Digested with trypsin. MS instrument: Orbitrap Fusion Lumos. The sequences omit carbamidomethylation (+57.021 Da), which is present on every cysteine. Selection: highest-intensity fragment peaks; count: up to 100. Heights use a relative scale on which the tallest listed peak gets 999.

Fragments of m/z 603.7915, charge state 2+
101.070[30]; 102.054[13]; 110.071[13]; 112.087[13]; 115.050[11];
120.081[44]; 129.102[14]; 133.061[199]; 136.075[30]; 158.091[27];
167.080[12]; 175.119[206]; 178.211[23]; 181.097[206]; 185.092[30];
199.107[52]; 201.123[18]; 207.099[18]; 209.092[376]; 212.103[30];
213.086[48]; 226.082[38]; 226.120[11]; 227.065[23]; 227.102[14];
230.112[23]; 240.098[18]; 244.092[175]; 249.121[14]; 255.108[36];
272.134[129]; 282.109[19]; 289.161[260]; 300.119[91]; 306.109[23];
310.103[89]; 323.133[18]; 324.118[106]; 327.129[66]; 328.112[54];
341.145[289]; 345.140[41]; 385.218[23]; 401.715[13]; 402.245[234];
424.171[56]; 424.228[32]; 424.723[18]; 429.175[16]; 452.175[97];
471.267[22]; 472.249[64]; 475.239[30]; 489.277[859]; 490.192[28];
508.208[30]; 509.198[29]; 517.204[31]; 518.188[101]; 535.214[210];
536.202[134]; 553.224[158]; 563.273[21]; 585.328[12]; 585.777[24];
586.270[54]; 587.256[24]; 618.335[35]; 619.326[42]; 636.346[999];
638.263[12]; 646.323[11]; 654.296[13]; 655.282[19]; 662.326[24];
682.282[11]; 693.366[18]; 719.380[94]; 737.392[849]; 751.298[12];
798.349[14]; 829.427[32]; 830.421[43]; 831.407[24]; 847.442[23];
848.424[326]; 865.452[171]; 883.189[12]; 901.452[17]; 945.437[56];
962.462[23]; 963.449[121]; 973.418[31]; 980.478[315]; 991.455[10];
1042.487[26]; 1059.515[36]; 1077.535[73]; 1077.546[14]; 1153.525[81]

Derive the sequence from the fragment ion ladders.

The precursor ion at m/z 603.7915 carries charge 2+, so its neutral mass is 1205.568 Da.

y-ion ladder, read starting at the C-terminus, from H2O plus a proton (19.018):
y1 175.119: +156.101 = R
y2 289.161: +114.042 = N
y3 402.245: +113.084 = L/I
y4 489.277: +87.032 = S
y5 636.346: +147.069 = F
y6 737.392: +101.046 = T
y7 865.452: +128.060 = Q
y8 980.478: +115.026 = D
y9 1077.535: +97.057 = P
The last y ion falls 129.04 short of MH+, which corresponds to E

Record: peptide EPDQTFSLNR, matched; mass 1205.568 Da, calculated. The steps do not tell L from I, so the letters chosen there are not shown by the ladders.

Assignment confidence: high
Explained peaks: 175.119 y1; 289.161 y2; 402.245 y3; 489.277 y4; 636.346 y5; 737.392 y6; 865.452 y7; 980.478 y8; 1077.535 y9; 227.102 b2; 158.091 y1-NH3; 272.134 y2-NH3; 385.218 y3-NH3; 471.267 y4-H2O; 472.249 y4-NH3; 618.335 y5-H2O; 719.380 y6-H2O; 847.442 y7-H2O; 848.424 y7-NH3; 424.228 y7-H2O++; 962.462 y8-H2O; 963.449 y8-NH3; 1059.515 y9-H2O; 209.092 b2-H2O; 324.118 b3-H2O; 452.175 b4-H2O; 553.224 b5-H2O; 102.054 a1; 199.107 a2; 185.092 internal-PD-CO; 201.123 internal-SL; 212.103 internal-QT-H2O; 213.086 internal-PD; 230.112 internal-QT; 244.092 internal-DQ; 249.121 internal-TF; 327.129 internal-DQT-H2O; 341.145 internal-PDQ; 345.140 internal-DQT; 101.070 Imm-Q; 112.087 Imm-R-NH3; 120.081 Imm-F